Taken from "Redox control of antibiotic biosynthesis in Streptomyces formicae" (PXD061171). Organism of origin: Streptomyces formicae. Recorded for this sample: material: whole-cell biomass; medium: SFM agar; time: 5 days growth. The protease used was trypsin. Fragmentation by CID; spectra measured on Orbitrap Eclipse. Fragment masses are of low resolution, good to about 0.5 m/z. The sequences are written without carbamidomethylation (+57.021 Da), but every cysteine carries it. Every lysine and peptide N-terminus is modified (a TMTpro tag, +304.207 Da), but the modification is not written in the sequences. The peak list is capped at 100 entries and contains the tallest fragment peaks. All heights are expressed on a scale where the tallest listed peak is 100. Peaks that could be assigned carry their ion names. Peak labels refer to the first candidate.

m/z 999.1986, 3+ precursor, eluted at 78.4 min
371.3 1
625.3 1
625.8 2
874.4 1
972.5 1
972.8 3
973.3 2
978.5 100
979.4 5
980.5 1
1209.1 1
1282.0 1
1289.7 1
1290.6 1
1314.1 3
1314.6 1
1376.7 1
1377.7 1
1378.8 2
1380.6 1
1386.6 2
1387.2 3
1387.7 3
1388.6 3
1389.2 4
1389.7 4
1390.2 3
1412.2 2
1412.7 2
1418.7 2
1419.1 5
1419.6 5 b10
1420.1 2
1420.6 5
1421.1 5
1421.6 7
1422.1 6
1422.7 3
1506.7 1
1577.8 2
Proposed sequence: M[+15.9949]EANLEQLAVAESWENGKPVR 90%
Monoisotopic mass: 2994.5730 Da
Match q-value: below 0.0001
Residues the ladder does not order: M1-V10, A11-R21